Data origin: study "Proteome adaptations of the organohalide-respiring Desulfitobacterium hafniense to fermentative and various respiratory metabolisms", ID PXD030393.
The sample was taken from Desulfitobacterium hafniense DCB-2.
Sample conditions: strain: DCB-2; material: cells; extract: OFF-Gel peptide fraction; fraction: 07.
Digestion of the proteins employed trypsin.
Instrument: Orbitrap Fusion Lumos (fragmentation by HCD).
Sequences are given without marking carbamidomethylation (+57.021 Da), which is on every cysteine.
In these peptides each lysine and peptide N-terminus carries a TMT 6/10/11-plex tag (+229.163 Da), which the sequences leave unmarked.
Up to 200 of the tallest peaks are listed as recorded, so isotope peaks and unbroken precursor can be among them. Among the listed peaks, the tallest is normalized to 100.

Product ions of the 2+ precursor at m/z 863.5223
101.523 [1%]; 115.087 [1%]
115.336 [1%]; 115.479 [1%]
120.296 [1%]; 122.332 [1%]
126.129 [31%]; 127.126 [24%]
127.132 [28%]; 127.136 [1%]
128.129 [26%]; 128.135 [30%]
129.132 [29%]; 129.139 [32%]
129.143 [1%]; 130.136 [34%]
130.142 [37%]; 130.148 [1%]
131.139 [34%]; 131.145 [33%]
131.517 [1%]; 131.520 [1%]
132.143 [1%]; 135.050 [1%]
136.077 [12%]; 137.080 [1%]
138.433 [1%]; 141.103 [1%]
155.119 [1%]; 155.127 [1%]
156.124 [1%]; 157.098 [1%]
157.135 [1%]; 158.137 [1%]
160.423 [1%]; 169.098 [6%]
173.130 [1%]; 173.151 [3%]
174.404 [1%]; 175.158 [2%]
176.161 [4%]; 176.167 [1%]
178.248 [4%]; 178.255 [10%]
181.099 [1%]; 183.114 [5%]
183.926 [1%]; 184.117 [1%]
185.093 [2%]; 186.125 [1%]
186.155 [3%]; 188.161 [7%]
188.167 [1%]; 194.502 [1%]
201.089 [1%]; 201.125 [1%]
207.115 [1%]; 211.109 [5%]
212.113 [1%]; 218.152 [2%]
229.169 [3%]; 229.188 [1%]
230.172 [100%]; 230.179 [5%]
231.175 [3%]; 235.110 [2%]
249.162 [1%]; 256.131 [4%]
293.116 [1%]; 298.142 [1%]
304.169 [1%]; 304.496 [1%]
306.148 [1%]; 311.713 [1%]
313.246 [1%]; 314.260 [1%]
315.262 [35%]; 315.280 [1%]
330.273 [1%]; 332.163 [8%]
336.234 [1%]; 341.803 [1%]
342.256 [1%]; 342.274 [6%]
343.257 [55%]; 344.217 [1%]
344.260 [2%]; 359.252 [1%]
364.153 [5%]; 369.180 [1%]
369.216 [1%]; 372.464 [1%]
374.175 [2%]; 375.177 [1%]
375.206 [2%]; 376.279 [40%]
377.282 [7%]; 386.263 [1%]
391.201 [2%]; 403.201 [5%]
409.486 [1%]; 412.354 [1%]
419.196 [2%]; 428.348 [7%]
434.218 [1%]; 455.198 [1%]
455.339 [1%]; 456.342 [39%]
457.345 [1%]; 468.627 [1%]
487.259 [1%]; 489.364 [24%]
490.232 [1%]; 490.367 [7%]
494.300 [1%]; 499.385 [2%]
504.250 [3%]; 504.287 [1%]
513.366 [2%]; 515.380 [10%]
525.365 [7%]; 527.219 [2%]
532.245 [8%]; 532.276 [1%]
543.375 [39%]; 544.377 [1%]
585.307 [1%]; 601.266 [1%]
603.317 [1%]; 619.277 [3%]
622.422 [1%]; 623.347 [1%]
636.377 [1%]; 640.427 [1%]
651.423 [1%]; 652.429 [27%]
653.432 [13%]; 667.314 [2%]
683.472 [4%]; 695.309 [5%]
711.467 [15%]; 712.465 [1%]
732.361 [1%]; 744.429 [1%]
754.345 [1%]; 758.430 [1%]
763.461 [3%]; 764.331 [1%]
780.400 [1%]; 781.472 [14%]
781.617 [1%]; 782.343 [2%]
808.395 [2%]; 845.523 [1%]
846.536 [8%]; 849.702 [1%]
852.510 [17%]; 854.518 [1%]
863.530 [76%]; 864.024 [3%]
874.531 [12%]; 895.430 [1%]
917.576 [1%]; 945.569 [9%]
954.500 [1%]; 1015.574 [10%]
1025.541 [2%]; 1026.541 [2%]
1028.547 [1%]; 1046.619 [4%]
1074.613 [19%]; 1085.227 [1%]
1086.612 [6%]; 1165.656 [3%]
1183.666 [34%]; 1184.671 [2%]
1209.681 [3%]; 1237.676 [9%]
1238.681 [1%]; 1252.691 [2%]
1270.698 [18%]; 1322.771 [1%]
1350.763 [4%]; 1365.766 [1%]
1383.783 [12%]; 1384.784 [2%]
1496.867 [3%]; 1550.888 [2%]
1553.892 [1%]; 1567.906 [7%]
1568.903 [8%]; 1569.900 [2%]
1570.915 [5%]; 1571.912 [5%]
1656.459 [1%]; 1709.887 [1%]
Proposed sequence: ILSPAYAEYLK [0.99]
Calculated mass: 1725.0119 Da
Precursor error: +10.5 ppm
Backbone bonds with an ion: 10 of 10
Organism: Desulfitobacterium hafniense
Precursor neutral mass: 1725.030 Da
Residues whose order the peaks leave open: none
Fragment ions: {"126.13": "reporter", "127.13": "reporter", "127.13": "reporter", "127.14": "reporter", "128.13": "reporter", "128.14": "reporter", "129.13": "reporter", "129.14": "reporter", "129.14": "reporter", "130.14": "reporter", "130.14": "reporter", "130.15": "reporter", "131.14": "reporter", "131.15": "reporter", "136.08": "Imm-Y", "137.08": "Imm-Y isotope", "141.10": "internal PA-CO", "157.10": "internal SP-CO", "169.10": "internal PA", "173.13": "internal LS-CO", "183.11": "internal LS-H2O", "184.12": "internal LS-H2O isotope", "185.09": "internal SP", "201.09": "internal AE", "201.13": "internal LS", "207.12": "internal AY-CO", "230.17": "intact tag", "231.18": "intact tag isotope", "235.11": "internal AY", "256.13": "internal SPA", "293.12": "internal EY", "306.15": "internal AYA", "315.26": "a1", "332.16": "internal PAY", "343.26": "b1", "344.26": "b1 isotope", "359.25": "y1-NH3", "364.15": "internal YAE", "369.22": "internal LSPA", "376.28": "y1", "377.28": "y1 isotope", "403.20": "internal PAYA", "419.20": "internal SPAY", "428.35": "a2", "456.34": "b2", "457.35": "b2 isotope", "489.36": "y2", "490.37": "y2 isotope", "515.38": "a3", "525.37": "b3-H2O", "527.22": "internal YAEY", "532.25": "internal PAYAE", "543.38": "b3", "544.38": "b3 isotope", "622.42": "b4-H2O", "640.43": "b4", "652.43": "y3", "653.43": "y3 isotope", "683.47": "a5", "695.31": "internal PAYAEY", "711.47": "b5", "712.47": "b5 isotope", "763.46": "y4-H2O", "781.47": "y4", "846.54": "a6", "852.51": "y5", "854.52": "p-H2O^2+", "874.53": "b6", "917.58": "a7", "945.57": "b7", "1015.57": "y6", "1046.62": "a8", "1074.61": "b8", "1086.61": "y7", "1165.66": "y8-H2O", "1183.67": "y8", "1184.67": "y8 isotope", "1209.68": "a9", "1237.68": "b9", "1238.68": "b9 isotope", "1252.69": "y9-H2O", "1270.70": "y9", "1322.77": "a10", "1350.76": "b10", "1365.77": "y10-H2O", "1383.78": "y10", "1384.78": "y10 isotope"}